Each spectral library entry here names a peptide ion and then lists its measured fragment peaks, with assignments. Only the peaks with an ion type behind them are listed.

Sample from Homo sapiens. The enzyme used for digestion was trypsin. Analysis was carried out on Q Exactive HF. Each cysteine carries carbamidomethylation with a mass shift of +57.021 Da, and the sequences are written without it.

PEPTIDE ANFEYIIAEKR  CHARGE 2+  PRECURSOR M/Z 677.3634
120.0809	74	immonium F
136.0756	27	immonium Y
169.0605	17	b2-NH3
175.1194	53	y1
186.0880	100	b2
201.0867	24	internal AE
303.2129	56	y2
503.2935	22	y4
616.3730	79	y5
729.4576	66	y6
892.5228	94	y7
1021.5567	53	y8
1168.6367	41	y9
ID confidence: near certain, 99%

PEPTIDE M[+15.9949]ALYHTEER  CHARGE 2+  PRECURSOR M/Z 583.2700
110.0716	29	immonium H
175.1182	19	y1
191.0856	24	a2
219.0798	55	b2
268.1651	17	b3-CH4SO
304.1627	29	y2
332.1662	50	b3
534.2478	21	y4
551.2728	20	p-CH4SO++
671.3092	70	y5
834.3789	100	y6
947.4507	48	y7
ID confidence: near certain, 99%